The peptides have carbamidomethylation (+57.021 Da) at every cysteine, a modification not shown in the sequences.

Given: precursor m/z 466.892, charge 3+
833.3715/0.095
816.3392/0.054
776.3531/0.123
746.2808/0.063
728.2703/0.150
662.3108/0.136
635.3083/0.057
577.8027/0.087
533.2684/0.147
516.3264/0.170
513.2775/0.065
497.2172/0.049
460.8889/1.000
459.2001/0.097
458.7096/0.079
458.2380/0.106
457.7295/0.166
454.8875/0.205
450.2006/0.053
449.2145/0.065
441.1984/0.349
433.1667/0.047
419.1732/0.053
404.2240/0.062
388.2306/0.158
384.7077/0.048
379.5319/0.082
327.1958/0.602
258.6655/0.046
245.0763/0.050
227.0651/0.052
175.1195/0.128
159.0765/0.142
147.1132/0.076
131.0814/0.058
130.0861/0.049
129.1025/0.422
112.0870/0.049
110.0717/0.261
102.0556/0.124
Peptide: EDEKEDHKNVR
Confidence in the match: 99%
Lower-ranked matches: none close
Modifications: none; Molecular formula: C56H91N19O23; Matched intensity: 55%; Bonds covered: 8 of 10; Species: Homo sapiens; Order taken from the database: K4-E5, N9-V10
Assigned peaks:
ion	m/z
y1	175.12
y3	388.23
y4	516.33
y4 2+	258.67
y5 2+	327.20
y6 2+	384.71
y8 2+	513.28
y9 2+	577.80
y10 2+	635.31
b2	245.08
b6	746.28
b2-H2O	227.07
b6-H2O	728.27
b7-H2O 2+	433.17
b8-H2O 2+	497.22
a1	102.06
parent-H2O 3+	460.89
immonium H	110.07
immonium R-NH3	112.09

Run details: organism=Homo sapiens. The sample: material: glioblastoma cell line cells. How were the ions fragmented? By HCD.